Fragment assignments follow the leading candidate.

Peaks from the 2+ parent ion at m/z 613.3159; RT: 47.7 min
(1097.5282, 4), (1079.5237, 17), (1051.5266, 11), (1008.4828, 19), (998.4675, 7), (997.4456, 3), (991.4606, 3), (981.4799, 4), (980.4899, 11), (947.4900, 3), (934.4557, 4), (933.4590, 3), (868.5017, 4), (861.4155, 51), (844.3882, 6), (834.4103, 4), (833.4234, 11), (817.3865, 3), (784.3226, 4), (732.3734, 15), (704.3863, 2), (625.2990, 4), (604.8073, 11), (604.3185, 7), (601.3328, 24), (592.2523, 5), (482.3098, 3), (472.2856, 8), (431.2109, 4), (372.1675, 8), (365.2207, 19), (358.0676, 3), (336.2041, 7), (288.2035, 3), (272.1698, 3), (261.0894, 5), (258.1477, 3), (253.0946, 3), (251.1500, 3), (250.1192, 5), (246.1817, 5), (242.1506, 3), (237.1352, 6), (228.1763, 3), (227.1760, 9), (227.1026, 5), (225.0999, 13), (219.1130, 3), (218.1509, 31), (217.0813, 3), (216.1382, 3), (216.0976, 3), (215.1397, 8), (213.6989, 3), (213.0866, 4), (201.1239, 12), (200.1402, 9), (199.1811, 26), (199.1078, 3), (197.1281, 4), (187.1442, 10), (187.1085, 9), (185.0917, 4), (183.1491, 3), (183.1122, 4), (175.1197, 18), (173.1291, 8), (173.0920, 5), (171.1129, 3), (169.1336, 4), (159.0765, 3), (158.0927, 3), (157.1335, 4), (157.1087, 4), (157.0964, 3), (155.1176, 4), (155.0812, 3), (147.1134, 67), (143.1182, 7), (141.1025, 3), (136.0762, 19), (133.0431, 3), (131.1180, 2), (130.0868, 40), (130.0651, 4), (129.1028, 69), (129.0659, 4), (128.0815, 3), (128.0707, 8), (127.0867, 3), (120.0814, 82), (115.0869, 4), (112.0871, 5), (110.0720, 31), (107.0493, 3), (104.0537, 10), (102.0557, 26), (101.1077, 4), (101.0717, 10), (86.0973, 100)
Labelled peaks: 147.1134 y1 | 218.1509 y2 | 365.2207 y3 | 625.2990 y5 | 472.2856 b4 | 601.3328 b5 | 732.3734 b6 | 861.4155 b7 | 431.2109 b7²⁺ | 1008.4828 b8 | 1079.5237 b9 | 129.1028 y1-H2O | 130.0868 y1-NH3 | 200.1402 y2-H2O | 201.1239 y2-NH3 | 844.3882 b7-NH3 | 991.4606 b8-NH3 | 833.4234 a7 | 980.4899 a8 | 1051.5266 a9 | 604.3185 p-H2O²⁺ | 604.8073 p-NH3²⁺ | 187.1442 int(TL-CO) | 197.1281 int(TL-H2O) | 215.1397 int(TL) | 219.1130 int(FA) | 261.0894 int(EM) | 86.0973 imm L/I | 101.1077 imm K | 102.0557 imm E | 104.0537 imm M | 112.0871 imm R-NH3 | 120.0814 imm F
Possible sequences:
#1 RTTLEMEFAK | 99%
Modified residues: none
Elemental formula: C53H88N14O17S
Theoretical neutral mass: 1224.6173 Da
Bonds covered: 6 of 9
Protein's organism: Homo sapiens
Neutral mass: 1224.617 Da

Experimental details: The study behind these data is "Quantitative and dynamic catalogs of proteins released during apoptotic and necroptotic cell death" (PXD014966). This one is from Homo sapiens. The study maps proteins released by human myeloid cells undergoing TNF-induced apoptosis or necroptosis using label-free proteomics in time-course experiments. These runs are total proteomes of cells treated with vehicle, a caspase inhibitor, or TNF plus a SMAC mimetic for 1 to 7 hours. Recorded for this sample: time: 7 h; method: label-free. For digestion, trypsin was used. The method of fragmentation was HCD.